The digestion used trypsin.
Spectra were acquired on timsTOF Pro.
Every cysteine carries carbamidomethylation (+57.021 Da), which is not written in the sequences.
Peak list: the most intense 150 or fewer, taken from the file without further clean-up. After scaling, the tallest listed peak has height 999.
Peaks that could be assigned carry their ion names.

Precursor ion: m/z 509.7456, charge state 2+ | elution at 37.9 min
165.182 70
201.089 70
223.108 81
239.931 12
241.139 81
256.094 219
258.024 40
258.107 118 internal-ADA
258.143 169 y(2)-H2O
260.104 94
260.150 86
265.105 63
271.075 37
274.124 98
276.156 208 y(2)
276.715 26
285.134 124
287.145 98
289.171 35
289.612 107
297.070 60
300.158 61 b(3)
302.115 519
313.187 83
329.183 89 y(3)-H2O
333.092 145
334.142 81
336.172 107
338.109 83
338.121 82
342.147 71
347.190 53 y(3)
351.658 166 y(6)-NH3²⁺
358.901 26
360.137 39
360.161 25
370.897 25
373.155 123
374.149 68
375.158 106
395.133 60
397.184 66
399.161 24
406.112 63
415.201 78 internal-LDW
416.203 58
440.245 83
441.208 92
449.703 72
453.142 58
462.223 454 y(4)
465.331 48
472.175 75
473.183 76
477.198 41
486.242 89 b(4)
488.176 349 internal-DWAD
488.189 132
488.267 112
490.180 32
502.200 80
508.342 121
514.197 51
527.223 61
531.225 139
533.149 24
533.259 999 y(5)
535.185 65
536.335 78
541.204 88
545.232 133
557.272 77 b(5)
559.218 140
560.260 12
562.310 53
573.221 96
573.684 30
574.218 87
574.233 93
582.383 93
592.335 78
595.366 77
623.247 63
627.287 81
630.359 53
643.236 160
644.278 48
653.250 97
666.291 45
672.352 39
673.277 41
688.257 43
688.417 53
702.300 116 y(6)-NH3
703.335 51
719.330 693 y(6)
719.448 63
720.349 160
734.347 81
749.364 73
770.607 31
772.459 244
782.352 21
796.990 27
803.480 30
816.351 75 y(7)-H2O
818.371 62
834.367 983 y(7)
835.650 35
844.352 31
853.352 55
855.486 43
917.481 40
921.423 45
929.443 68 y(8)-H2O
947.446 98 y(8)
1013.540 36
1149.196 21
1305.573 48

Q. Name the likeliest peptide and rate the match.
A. ALDWADAEK [99%]

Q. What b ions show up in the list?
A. b3, b4 and b5.

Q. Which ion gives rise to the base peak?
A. Identity of m/z 533.259: y(5) - the last 5 residues (ADAEK), charge 1+.

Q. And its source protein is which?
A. Ladderlectin-like (LOC116054429, A0A8C9YMF4, Sander lucioperca), residues 75 to 83.